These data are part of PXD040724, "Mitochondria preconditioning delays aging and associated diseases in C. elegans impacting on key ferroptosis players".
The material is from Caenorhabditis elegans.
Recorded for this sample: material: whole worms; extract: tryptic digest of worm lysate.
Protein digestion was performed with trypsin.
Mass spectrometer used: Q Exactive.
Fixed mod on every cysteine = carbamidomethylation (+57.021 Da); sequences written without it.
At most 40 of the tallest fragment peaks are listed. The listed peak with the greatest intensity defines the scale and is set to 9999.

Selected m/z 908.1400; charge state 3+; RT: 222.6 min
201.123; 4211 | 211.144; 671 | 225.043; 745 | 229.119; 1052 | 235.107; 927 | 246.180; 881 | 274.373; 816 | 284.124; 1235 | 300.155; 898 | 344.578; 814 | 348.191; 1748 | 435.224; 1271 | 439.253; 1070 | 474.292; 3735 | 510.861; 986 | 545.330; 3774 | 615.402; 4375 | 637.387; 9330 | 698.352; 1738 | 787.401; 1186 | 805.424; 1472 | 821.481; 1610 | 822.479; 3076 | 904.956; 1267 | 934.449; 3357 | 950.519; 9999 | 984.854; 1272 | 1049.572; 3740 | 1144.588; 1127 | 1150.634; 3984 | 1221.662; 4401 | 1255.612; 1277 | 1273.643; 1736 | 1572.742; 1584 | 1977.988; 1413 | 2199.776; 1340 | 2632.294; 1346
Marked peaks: 950.52 -> y8 | 1221.66 -> y11 | 201.12 -> b2 | 1150.63 -> y10 | 545.33 -> y5 | 474.29 -> y4 | 934.45 -> b9 | 348.19 -> b3 | 1273.64 -> b12 | 821.48 -> y7 | 1255.61 -> b12-H2O | 435.22 -> b4 | 787.40 -> b8-H2O | 1144.59 -> b11 | 439.25 -> internal-PIEV | 229.12 -> internal-EV | 235.11 -> internal-FS | 300.16 -> internal-VEA | 246.18 -> y2 | 211.14 -> internal-PI
Ranking:
1. SLFSPTATEPIEVEATVEYLADLVK (99%)
Elemental formula: C124H196N26O42
Theoretical neutral mass: 2721.4000 Da
Precursor mass error: -0.7 ppm
Share of listed intensity explained: 57%
Backbone bonds with an ion: 13 of 24
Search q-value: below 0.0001
Protein's organism: Caenorhabditis elegans
Neutral mass: 2721.398 Da